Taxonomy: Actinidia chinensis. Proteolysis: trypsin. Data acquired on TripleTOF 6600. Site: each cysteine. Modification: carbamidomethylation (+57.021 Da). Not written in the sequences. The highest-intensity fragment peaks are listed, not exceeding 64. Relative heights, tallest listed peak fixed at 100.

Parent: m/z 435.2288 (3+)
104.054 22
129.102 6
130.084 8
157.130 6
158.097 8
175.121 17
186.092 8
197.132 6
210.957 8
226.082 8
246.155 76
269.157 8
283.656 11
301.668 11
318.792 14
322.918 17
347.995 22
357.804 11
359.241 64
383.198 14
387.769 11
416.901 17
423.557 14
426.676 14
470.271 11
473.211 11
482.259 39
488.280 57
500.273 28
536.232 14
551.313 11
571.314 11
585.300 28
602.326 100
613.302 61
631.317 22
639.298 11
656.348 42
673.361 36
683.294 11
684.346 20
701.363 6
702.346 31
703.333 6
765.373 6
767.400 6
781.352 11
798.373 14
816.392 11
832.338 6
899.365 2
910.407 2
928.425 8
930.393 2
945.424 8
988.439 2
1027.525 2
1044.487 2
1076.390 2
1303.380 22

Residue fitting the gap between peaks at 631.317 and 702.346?
The peaks are 71.029 apart, matching alanine (A) with residue mass 71.037.

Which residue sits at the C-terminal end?
Arginine (R)

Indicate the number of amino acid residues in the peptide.
The peptide is 11 residues long.

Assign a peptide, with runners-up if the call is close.
#1 EKEIMANELAR | 99%

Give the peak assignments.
{"y(1)": 175.121, "y(2)": 246.155, "y(3)": 359.241, "y(4)": 488.280, "y(5)": 602.326, "y(5)++": 301.668, "y(6)": 673.361, "b(4)": 500.273, "b(5)": 631.317, "b(6)": 702.346, "b(7)": 816.392, "b(8)": 945.424, "y(4)-H2O": 470.271, "y(5)-NH3": 585.300, "y(6)-NH3": 656.348, "b(4)-H2O": 482.259, "b(5)-H2O": 613.302, "b(6)-H2O": 684.346, "b(7)-H2O": 798.373, "b(8)-NH3": 928.425, "imm(M)": 104.054}